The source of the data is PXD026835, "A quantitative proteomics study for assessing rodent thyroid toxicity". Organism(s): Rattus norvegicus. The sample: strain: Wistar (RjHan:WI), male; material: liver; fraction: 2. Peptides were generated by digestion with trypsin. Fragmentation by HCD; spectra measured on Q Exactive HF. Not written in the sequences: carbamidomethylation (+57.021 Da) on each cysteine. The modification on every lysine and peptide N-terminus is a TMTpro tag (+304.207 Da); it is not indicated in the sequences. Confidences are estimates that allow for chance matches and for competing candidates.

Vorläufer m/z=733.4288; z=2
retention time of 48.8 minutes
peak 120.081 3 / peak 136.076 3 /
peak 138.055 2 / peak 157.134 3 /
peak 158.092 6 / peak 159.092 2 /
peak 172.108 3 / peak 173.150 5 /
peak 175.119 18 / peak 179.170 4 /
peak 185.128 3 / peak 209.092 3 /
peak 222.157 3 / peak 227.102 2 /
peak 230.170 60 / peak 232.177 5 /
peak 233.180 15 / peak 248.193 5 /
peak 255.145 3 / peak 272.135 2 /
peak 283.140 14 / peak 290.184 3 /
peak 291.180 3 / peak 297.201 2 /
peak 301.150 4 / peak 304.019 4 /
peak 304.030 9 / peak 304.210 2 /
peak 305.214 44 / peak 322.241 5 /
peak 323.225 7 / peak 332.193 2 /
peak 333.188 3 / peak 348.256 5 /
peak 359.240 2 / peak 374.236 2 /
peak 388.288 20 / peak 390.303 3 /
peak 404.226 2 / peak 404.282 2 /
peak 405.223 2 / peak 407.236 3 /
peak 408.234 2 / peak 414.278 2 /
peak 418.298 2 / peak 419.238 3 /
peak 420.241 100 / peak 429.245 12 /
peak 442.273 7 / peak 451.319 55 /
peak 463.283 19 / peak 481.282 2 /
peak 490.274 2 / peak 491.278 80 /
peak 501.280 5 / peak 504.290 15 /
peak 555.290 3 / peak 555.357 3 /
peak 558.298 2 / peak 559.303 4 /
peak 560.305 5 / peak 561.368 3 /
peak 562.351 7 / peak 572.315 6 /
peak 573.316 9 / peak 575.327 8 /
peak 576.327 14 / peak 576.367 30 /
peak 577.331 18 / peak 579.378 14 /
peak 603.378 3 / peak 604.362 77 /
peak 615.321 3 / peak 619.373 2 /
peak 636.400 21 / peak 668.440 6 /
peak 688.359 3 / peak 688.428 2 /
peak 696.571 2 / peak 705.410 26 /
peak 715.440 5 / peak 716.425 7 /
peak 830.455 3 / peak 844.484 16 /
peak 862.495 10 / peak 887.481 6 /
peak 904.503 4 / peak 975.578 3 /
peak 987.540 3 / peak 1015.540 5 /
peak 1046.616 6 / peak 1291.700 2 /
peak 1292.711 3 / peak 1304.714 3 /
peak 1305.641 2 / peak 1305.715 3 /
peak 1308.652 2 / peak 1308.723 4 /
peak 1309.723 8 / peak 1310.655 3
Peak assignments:
mz,ion
157.13,AL-CO internal
185.13,AL internal
209.09,EP-H2O internal
227.10,EP internal
283.14,PGQ internal
305.21,cleaved tag
420.24,b1
451.32,y1
463.28,a2
491.28,b2
561.37,y2-H2O
562.35,y2-NH3
576.37,a3
579.38,y2
604.36,b3
619.37,y3-NH3
636.40,y3
715.44,y4-H2O
716.43,y4-NH3
830.46,b5
844.48,y5-H2O
862.50,y5
887.48,b6
975.58,y6
987.54,a7
1015.54,b7
1046.62,y7
Top candidate: DALEPGQK - 99%
PTMs: only the fixed ones
Error: -0.2 ppm
Intensity explained: 56%
Bond coverage: 6 of 7
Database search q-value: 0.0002
Measured neutral mass: 1464.843 Da
Order not shown by the fragments: E4-P5